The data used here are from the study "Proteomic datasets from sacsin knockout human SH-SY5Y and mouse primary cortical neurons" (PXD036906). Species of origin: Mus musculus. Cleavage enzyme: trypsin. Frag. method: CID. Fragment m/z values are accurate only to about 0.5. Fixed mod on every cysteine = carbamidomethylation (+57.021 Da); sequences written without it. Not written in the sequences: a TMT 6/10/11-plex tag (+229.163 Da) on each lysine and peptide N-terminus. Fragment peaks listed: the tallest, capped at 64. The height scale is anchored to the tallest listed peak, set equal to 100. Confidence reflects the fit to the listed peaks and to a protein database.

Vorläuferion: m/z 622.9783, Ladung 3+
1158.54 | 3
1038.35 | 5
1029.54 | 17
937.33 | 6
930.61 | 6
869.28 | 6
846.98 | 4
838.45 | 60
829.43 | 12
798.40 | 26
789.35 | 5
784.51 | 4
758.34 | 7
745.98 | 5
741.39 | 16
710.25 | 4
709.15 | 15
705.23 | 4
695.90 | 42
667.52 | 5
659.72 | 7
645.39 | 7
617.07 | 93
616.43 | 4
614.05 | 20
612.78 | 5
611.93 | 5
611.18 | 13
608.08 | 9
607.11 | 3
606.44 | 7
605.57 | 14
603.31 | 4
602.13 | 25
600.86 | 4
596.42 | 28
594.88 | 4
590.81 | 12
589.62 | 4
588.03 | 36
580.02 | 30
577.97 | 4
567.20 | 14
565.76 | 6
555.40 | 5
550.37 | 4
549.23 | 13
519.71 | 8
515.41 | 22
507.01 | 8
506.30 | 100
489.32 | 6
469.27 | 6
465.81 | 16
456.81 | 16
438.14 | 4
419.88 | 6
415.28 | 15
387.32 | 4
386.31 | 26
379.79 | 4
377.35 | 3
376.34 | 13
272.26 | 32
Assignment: SAAGELATVECYNPR
Estimated confidence: very high, 99%
Modified residues: only the fixed ones
Formula: C76[13C]4H128N21[15N]O27S
Intensity explained: 68%
Protein: Kelch-like protein 9 (Klhl9, Q6ZPT1)
Position in protein: 408-422
Species: Mus musculus
Neutral mass: 1865.913 Da
Peak assignments: {"272.26": "y2", "386.31": "y3", "387.32": "y3 iso1", "415.28": "b7²⁺", "456.81": "b8-H2O²⁺", "465.81": "b8²⁺", "469.27": "y7²⁺", "506.30": "b9-H2O²⁺", "515.41": "b9²⁺", "519.71": "y8²⁺", "549.23": "y4", "550.37": "y4 iso1", "555.40": "y9²⁺", "580.02": "b10²⁺", "611.93": "y10²⁺", "617.07": "parent-H2O³⁺", "645.39": "b5", "695.90": "y12-H2O²⁺", "709.15": "y5", "710.25": "y5 iso1", "741.39": "b12²⁺", "758.34": "b6", "798.40": "b13²⁺", "829.43": "b7", "838.45": "y6", "846.98": "b14²⁺", "930.61": "b8", "937.33": "y7", "1029.54": "b9", "1038.35": "y8", "1158.54": "b10"}